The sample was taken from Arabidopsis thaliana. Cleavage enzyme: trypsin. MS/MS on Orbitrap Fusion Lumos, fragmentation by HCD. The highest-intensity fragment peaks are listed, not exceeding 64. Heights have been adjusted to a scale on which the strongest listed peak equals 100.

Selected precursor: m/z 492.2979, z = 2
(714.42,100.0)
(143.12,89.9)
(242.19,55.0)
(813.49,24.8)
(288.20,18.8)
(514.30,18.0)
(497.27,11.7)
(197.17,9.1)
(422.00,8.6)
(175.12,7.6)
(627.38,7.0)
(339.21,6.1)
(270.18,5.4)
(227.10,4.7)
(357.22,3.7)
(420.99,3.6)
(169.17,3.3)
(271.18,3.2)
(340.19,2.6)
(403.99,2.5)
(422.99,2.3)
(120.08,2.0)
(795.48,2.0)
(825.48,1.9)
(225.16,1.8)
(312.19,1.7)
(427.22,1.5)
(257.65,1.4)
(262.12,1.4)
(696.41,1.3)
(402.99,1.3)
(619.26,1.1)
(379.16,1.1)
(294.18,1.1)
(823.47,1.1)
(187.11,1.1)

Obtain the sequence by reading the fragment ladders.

Precursor m/z 492.2979 at 2+ works out to 982.581 Da neutral mass.

y series, C-terminal residue first, counted from water plus a proton (19.018):
y1 175.12: +156.10 = R
y2 288.20: +113.08 = L/I
y4 514.30: +226.10 = a gap that could be E + P
y5 627.38: +113.08 = L/I
y6 714.42: +87.04 = S
y7 813.49: +99.07 = V
From the end of the y ladder to the whole peptide (MH+): 170.10 = L/I with the terminal +57.02

b ions read from the N-terminal end; the starting point is a proton (1.007):
b2 270.18: +269.17 = a gap that could be L/I + R
b3 357.22: +87.04 = S

So far the sequence reads [Carbamidomethyl]-LVSL(226.10 Da)LR, with masses in place of the unread parts. Leu and Ile weigh the same, so both are written L.

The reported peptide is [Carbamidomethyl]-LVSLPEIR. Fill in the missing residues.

PE accounts for the 226.10 gap (calc. 226.095).
Total: 982.581 Da calculated, 982.581 Da from the precursor.

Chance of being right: 0.85
Explained peaks: 143.12 is a1, 175.12 is y1, 187.11 is int VS, 227.10 is int PE, 242.19 is a2, 257.65 is y4++, 270.18 is b2, 271.18 is y2-NH3, 288.20 is y2, 339.21 is b3-H2O, 340.19 is int LPE, 357.22 is b3, 427.22 is int SLPE, 497.27 is y4-NH3, 514.30 is y4, 627.38 is y5, 714.42 is y6, 795.48 is y7-H2O, 813.49 is y7